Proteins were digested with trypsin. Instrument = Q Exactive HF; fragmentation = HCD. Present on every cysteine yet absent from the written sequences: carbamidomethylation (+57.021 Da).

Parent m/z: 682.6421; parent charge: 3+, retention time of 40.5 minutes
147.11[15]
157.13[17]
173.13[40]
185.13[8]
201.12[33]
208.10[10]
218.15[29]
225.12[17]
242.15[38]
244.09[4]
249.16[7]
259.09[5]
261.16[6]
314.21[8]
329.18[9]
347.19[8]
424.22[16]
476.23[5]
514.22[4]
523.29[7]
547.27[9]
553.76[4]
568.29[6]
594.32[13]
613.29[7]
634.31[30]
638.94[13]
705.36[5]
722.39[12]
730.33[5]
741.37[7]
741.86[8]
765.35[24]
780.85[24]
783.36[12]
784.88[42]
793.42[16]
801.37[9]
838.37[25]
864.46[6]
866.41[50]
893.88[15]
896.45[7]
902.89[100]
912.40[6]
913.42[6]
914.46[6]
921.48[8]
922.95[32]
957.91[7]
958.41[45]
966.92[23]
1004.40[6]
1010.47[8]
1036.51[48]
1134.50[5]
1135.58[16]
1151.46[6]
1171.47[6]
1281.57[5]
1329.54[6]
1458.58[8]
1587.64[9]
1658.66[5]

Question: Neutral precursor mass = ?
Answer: 2044.904 Da, i.e. (m/z − 1.00728) × 3.

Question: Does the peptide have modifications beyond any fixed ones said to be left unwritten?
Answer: No, there is none to report.

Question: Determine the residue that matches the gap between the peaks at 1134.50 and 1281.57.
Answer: Subtraction gives 147.07, which matches the residue mass of phenylalanine (F) (147.07).

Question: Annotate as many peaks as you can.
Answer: {"147.11": "y(1)", "218.15": "y(2)", "347.19": "y(3)", "476.23": "y(4)", "547.27": "y(5)", "634.31": "y(6)", "765.35": "y(7)", "730.33": "y(12)++", "780.85": "y(13)++", "838.37": "y(14)++", "902.89": "y(15)++", "966.92": "y(16)++", "242.15": "b(2)", "1134.50": "b(9)", "1281.57": "b(10)", "201.12": "y(2)-NH3", "329.18": "y(3)-H2O", "893.88": "y(15)-H2O++", "957.91": "y(16)-H2O++", "958.41": "y(16)-NH3++", "225.12": "b(2)-NH3", "259.09": "internal-EE"}

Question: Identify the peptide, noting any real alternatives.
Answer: LQEDTERDFFMSAEEAK (confident, 99%)

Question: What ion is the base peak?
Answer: m/z 902.89 is labelled y(15)++, which refers to the last 15 residues (EDTERDFFMSAEEAK), charge 2+.

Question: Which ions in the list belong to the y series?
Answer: y1, y2, y3, y4, y5, y6, y7, y12, y13, y14, y15 and y16.